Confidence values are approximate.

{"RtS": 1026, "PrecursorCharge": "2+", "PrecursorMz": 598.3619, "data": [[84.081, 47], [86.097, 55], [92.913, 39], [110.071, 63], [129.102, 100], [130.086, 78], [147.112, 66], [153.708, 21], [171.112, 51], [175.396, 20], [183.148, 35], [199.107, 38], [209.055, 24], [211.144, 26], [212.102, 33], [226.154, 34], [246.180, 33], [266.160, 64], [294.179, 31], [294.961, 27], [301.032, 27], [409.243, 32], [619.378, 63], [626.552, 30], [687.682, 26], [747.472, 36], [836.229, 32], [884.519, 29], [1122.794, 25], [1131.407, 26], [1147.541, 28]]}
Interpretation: TPLHKPIYVK
Match probability: 0.99
Formula: C58H94N14O13
Calculated monoisotopic mass: 1194.7125 Da
Intensity explained: 69%
Cleavages seen: 6 of 9
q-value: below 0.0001
Taxon: Nitrospira moscoviensis
Order taken from the database: T1-P2, L3-H4, P6-I7
Identified fragments: imm(K-NH3) at 84.081 | imm(L/I) at 86.097 | imm(H) at 110.071 | y1-H2O at 129.102 | y1-NH3 at 130.086 | y1 at 147.112 | a2 at 171.112 | int(PL-CO) at 183.148 | b2 at 199.107 | int(PL) at 211.144 | int(KP) at 226.154 | y2 at 246.180 | int(HK) at 266.160 | b3-H2O at 294.179 | y3 at 409.243 | y5 at 619.378 | y6 at 747.472

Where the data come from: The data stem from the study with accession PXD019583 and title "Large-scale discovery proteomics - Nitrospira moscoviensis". The sample was sourced from Nitrospira moscoviensis. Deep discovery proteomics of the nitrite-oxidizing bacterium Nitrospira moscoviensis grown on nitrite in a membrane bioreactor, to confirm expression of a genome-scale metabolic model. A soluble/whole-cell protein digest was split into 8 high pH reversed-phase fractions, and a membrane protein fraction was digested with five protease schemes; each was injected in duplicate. Sample conditions: run type: fraction series; strain: M-1; genome: NZ_CP011801.1; material: cells; medium: NOB mineral salts medium with nitrite; setting: membrane bioreactor, steady state; extract: soluble protein fraction, high pH reversed-phase fractionated; fraction: high pH fraction 8. Peptides were produced with trypsin as the protease. Spectra from Q Exactive.